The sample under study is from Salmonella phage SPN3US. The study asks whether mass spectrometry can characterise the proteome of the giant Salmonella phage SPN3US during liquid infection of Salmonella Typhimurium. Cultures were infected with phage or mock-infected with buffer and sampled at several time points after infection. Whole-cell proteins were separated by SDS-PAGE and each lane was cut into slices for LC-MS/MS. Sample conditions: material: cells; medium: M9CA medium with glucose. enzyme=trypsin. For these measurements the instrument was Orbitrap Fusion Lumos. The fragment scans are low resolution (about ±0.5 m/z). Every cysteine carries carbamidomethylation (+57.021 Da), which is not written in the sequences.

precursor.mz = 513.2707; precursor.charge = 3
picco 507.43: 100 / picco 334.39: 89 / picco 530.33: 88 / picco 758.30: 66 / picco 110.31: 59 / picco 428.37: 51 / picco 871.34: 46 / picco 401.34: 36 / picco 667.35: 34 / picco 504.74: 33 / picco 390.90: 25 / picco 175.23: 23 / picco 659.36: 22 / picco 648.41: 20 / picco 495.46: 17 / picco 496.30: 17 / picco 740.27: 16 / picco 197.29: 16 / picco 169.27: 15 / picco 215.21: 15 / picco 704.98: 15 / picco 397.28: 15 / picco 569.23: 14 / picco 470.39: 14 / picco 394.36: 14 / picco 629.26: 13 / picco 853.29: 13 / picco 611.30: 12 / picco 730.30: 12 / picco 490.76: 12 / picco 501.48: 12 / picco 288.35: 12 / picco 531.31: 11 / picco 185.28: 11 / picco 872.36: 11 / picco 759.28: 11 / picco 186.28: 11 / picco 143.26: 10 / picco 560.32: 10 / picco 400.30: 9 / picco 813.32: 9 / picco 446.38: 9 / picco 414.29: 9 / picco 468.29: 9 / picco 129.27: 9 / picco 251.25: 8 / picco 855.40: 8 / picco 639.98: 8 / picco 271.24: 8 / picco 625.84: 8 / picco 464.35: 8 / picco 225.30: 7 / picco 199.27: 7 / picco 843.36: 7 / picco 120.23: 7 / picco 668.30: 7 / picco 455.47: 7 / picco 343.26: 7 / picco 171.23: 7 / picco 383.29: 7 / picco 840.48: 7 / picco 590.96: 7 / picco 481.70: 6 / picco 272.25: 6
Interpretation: ELDRDEIHELIR
Assignment confidence: firm
Modified residues: none
Molecular formula: C65H108N20O23
Precursor error: +0.4 ppm
Cleavages seen: 10 of 11
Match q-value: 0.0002
Taxon: Salmonella phage
Measured neutral mass: 1536.790 Da
Marked peaks: {"507.43": "precursor-H2O+++", "334.39": "y5++", "530.33": "y4", "758.30": "b6", "871.34": "b7", "401.34": "y3", "667.35": "y5", "504.74": "b8++", "390.90": "y6++", "175.23": "y1", "648.41": "y10++", "740.27": "b6-H2O", "215.21": "a2", "704.98": "y11++", "569.23": "b9++", "629.26": "b5", "611.30": "b5-H2O", "531.31": "y4 13C", "872.36": "b7 13C", "759.28": "b6 13C", "560.32": "b9-H2O++", "446.38": "y7-H2O++", "271.24": "y2-NH3", "625.84": "b10++", "668.30": "y5 13C", "383.29": "y3-H2O", "590.96": "y9++"}